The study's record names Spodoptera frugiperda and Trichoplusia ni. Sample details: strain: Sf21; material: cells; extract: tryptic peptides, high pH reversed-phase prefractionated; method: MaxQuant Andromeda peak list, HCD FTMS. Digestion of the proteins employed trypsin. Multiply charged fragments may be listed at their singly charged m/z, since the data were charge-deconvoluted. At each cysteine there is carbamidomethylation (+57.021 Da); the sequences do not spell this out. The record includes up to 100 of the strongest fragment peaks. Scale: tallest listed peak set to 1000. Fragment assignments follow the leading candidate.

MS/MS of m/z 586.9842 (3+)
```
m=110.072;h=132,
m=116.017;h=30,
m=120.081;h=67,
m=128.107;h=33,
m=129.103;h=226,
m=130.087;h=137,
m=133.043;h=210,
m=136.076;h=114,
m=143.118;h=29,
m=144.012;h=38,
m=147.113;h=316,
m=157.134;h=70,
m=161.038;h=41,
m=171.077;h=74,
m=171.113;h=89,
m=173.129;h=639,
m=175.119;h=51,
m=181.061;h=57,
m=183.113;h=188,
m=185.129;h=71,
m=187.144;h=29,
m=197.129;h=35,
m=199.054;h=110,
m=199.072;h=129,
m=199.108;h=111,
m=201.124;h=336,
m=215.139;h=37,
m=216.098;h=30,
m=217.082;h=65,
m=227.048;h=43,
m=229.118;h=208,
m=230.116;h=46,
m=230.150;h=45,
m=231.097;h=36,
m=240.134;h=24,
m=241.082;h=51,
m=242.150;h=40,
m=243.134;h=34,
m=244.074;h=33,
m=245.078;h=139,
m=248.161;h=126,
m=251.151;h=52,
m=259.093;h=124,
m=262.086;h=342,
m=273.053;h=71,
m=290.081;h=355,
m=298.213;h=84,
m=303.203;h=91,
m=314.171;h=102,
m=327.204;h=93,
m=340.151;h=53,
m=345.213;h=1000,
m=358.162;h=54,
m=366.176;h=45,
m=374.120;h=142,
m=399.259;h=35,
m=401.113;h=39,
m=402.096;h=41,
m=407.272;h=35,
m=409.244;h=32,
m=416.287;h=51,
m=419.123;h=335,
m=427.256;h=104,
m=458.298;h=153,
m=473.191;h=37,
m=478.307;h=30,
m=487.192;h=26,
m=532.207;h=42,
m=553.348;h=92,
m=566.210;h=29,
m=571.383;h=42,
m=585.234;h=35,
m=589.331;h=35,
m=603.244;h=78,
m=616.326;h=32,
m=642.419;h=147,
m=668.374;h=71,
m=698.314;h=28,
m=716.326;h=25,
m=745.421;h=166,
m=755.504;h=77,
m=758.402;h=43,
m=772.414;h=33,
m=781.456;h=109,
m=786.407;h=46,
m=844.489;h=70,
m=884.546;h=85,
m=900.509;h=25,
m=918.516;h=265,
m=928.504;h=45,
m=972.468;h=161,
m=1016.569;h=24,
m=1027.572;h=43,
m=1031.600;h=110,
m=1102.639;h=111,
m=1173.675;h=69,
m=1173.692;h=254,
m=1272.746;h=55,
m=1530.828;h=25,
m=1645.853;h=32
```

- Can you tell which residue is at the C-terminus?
  Lysine (K)

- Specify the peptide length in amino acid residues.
  Length: 16 residues.

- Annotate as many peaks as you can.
  147.113 -> y(1) +K, 303.203 -> y(3) +GV, 416.287 -> y(4) +L, 553.348 -> y(5) +H, 668.374 -> y(6) +D, 781.456 -> y(7) +L, 918.516 -> y(8) +H, 1031.600 -> y(9) +L, 1102.639 -> y(10) +A, 1173.675 -> y(11) +A, 1272.746 -> y(12) +V, 1530.828 -> y(14) +EE, 1645.853 -> y(15) +D, 229.118 -> b(2) +LD, 358.162 -> b(3) +E, 129.103 -> y(1)-18, 130.087 -> y(1)-17, 399.259 -> y(4)-17, 900.509 -> y(8)-18, 340.151 -> b(3)-18, 201.124 -> a(2), 242.150 -> VAA internal, 366.176 -> HLD internal, 374.120 -> DEE internal, 473.191 -> DEEV internal, 110.072 -> imm(H)

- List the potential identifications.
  {"LDEEVAALHLDHLGVK": "secure"}

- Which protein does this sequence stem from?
  Adenosylhomocysteinase (LOC118273496, A0A2H1VCY7, Spodoptera frugiperda), residues 388 to 403; the same sequence is also encoded elsewhere (other genes: 1).